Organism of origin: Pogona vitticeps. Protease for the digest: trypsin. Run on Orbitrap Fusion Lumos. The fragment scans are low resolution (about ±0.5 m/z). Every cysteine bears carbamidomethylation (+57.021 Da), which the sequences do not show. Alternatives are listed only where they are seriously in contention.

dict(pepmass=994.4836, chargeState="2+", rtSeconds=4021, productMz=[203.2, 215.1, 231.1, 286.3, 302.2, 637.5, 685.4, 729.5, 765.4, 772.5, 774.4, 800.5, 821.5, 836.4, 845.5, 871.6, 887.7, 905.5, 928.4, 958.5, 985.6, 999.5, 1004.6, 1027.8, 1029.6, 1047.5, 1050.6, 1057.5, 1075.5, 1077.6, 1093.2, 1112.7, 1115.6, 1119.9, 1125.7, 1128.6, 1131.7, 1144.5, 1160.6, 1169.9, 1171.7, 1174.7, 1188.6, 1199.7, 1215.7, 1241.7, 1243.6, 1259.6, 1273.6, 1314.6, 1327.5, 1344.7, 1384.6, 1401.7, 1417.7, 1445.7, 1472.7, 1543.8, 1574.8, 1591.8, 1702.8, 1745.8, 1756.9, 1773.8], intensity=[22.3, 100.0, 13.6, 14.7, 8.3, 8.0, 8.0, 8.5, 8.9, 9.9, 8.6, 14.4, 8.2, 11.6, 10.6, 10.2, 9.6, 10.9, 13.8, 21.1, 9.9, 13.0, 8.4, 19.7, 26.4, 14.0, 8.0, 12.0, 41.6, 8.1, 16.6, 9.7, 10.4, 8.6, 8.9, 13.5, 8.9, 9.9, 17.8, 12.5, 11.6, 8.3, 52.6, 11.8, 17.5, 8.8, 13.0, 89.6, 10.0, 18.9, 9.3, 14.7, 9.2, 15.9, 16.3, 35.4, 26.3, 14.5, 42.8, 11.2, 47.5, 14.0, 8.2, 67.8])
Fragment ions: y2 (215.1) | y3 (286.3) | y6 (729.5) | y7 (800.5) | y16++ (871.6) | p-H2O++ (985.6) | a10 (1047.5) | y9 (1050.6) | b10-H2O (1057.5) | b10 (1075.5) | a11 (1160.6) | b11 (1188.6) | b12-H2O (1241.7) | b12 (1259.6) | a13 (1417.7) | b13 (1445.7) | b14 (1574.8) | b15 (1702.8) | a16 (1745.8) | b16-NH3 (1756.9) | b16 (1773.8)
Interpretation: M(+15.99)VAAADSLYHLAWEQAPV
Assignment confidence: fair
Alternatives: MVAAADSLYH(+15.99)LAWEQAPV [speculative]
From protein: ADP-ribosylhydrolase ARH1-like isoform X1 (LOC110078575, A0A6J0TQX5)
Position in protein: 345-362
Protein's organism: Pogona vitticeps